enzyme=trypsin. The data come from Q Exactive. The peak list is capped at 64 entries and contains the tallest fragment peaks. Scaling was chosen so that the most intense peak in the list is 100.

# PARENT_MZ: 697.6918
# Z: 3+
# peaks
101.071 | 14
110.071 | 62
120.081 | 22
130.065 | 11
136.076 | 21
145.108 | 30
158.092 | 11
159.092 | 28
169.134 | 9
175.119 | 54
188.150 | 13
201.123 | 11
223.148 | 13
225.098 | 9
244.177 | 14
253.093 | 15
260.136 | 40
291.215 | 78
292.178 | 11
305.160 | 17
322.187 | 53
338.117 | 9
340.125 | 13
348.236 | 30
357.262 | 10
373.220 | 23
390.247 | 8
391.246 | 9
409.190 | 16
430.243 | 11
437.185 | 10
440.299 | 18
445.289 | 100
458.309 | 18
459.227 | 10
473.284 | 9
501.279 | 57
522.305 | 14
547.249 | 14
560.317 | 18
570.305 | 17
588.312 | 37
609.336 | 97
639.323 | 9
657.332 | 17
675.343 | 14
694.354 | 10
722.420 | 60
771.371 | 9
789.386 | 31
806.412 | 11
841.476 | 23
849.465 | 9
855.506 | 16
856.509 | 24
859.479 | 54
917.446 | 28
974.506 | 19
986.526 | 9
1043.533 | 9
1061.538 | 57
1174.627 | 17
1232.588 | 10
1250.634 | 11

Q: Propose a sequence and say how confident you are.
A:
* [iTRAQ4plex]-DLQSSNQLSDHISSLFR: 99%

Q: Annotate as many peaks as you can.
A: 101.071: Q immonium; 110.071: H immonium; 120.081: F immonium; 145.108: tag ion; 158.092: y1-NH3; 175.119: y1; 201.123: LS internal; 225.098: DH-CO internal; 253.093: DH internal; 260.136: b1; 305.160: y2-NH3; 322.187: y2; 340.125: SDH internal; 373.220: b2; 430.243: y7^2+; 473.284: a3; 501.279: b3; 522.305: y4; 560.317: a4; 570.305: b4-H2O; 588.312: b4; 609.336: y5; 657.332: b5-H2O; 675.343: b5; 722.420: y6; 771.371: b6-H2O; 789.386: b6; 841.476: y7-H2O; 859.479: y7; 917.446: b7; 974.506: y8; 1043.533: y9-H2O; 1061.538: y9; 1174.627: y10; 1232.588: b10

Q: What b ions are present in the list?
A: b1, b2, b3, b4, b5, b6, b7 and b10.

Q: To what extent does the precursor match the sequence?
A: +1.0 ppm, based on a calculated m/z of 697.6911.

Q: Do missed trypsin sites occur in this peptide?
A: The peptide contains none.

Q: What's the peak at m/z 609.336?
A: m/z 609.336 is y5: the last 5 residues (SSLFR), charge 1+.